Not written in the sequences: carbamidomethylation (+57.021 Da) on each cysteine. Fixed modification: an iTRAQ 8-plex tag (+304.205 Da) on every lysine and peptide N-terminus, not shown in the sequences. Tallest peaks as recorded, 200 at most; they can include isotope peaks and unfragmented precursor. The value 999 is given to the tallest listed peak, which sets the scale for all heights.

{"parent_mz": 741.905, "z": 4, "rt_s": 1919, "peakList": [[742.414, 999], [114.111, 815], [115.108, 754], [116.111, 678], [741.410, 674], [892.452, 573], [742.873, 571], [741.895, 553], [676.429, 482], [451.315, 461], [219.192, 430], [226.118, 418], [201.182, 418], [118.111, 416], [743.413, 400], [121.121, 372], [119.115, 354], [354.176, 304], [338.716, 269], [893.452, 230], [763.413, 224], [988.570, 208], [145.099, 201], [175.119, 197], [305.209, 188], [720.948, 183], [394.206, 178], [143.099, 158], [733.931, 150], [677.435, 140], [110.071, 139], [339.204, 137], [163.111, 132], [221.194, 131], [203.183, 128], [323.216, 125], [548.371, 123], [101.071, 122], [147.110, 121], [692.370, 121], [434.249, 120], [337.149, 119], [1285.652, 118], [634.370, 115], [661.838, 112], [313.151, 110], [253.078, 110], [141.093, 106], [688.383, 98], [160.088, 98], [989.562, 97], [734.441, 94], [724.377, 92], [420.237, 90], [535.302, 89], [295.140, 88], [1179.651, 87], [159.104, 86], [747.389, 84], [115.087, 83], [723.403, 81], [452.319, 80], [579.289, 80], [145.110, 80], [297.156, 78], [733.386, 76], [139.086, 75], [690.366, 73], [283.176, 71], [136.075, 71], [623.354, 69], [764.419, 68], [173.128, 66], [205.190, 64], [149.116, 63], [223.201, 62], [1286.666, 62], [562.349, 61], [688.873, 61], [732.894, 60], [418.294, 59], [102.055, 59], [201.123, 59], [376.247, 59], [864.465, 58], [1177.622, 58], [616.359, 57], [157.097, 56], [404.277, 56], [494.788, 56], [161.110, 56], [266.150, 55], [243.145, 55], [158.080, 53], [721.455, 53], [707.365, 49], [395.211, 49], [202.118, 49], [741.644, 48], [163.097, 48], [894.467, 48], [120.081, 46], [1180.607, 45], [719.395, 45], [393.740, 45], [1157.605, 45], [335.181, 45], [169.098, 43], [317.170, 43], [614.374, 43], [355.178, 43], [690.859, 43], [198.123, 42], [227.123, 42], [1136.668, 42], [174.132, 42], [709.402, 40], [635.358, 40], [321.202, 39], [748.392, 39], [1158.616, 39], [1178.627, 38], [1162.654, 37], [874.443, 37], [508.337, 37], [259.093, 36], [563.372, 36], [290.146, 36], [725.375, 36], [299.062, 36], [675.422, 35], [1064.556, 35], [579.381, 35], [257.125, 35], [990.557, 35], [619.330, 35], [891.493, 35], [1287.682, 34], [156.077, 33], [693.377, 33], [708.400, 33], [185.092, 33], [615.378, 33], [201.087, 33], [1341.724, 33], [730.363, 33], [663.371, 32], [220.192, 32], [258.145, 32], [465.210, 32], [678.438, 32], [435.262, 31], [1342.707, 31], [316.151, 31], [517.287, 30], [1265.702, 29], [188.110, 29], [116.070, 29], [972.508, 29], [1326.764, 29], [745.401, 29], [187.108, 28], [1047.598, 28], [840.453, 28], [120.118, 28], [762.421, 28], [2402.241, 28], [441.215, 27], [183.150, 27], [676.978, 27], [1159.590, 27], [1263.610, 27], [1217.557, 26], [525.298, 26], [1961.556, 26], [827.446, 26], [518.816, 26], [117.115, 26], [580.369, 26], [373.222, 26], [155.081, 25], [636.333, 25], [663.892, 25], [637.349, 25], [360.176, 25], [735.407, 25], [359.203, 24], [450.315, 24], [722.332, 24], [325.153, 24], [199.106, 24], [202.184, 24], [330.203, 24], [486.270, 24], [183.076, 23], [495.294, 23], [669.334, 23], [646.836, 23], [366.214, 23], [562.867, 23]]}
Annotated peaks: 451.315 (y1+ +K), 579.381 (y2+ +Q), 676.429 (y3+ +P), 338.716 (y3++), 988.570 (y6+ +PSQ), 494.788 (y6++), 1326.764 (y9+ +PQL), 663.892 (y9++), 434.249 (b1+ +E), 535.302 (b2+ +T), 634.370 (b3+ +V), 763.413 (b4+ +E), 892.452 (b5+ +E), 1157.605 (b8+ +PPA), 1285.652 (b9+ +Q), 562.349 (y2-NH3+), 330.203 (y3-NH3++), 486.270 (y6-NH3++), 719.395 (y10-NH3++), 517.287 (b2-H2O+), 616.359 (b3-H2O+), 745.401 (b4-H2O+), 874.443 (b5-H2O+), 741.895 (precursor++++), 266.150 (int. PPA), 295.140 (int. PSQ-H2O), 297.156 (int. PAQ), 313.151 (int. PSQ), 339.204 (int. PQL), 354.176 (int. QPQ), 394.206 (int. PPAQ), 579.289 (int. PQQPQ), 692.370 (int. PQQPQL), 101.071 (imm. Q), 102.055 (imm. E), 114.111 (reporter), 115.108 (reporter), 116.111 (reporter), 117.115 (reporter), 118.111 (reporter), 119.115 (reporter), 120.118 (reporter), 121.121 (reporter), 355.178 (int. QPQ 13C), 395.211 (int. PPAQ 13C), 452.319 (y1+ 13C), 495.294 (y6++ 13C), 677.435 (y3+ 13C), 678.438 (y3+ 13C2), 693.377 (int. PQQPQL 13C), 764.419 (b4+ 13C), 893.452 (b5+ 13C), 1158.616 (b8+ 13C), 1286.666 (b9+ 13C)
Suggested sequence: ETVEEPPAQPQQPQLPSQPQK (high)
Modified residues: only the fixed ones
Chemical formula: C116[13C]14H210N34[15N]2O42
Calculated mass: 2963.5814 Da
Explained intensity: 44%
Bond coverage: 12 of 20
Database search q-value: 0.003
Measured neutral mass: 2963.591 Da

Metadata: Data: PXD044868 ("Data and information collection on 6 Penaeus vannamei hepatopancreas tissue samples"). The sample was obtained from Penaeus vannamei. Sample conditions: material: hepatopancreas; treatment: white spot syndrome virus infection; time: 12 h post infection. The sample was digested using trypsin. Instrument used: Q Exactive HF.